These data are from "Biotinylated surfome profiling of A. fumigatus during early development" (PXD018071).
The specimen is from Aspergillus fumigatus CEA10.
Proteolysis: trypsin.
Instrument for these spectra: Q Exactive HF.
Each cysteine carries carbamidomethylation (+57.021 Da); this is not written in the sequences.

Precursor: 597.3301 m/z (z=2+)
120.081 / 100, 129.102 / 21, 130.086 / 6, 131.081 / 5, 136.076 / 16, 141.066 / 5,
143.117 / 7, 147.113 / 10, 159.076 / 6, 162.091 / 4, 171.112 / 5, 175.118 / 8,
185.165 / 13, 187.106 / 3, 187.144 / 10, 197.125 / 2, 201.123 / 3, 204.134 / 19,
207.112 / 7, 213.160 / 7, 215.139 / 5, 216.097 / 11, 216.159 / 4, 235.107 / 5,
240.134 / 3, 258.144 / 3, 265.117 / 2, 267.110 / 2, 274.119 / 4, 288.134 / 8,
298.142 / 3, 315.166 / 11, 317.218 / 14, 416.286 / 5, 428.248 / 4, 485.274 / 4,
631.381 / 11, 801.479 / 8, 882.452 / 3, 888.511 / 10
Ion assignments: y1 +K (147.113), y2 +G (204.134), y3 +I (317.218), y4 +V (416.286), y6 +SQ (631.381), y8 +GI (801.479), y9 +S (888.511), b2 +GT (159.076), y1-H2O (129.102), y1-NH3 (130.086), y2-NH3 (187.106), b2-H2O (141.066), b3-H2O (288.134), a2 (131.081), int. GI-CO (143.117), int. GI (171.112), int. VI-CO (185.165), int. IS (201.123), int. FS-CO (207.112), int. VI (213.160), int. SQ (216.097), int. FS (235.107), int. SGI-H2O (240.134), int. SGI (258.144), int. SQV (315.166), int. ISQV (428.248), immonium F (120.081)
Proposed sequence: GTFSGISQVIGK, probability 0.99
PTMs: none
Monoisotopic mass: 1192.6452 Da
Mass error: +0.4 ppm
Explained intensity: 82%
Cleavages seen: 8 of 11
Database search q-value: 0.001
Organism: Aspergillus fumigatus
Neutral mass: 1192.646 Da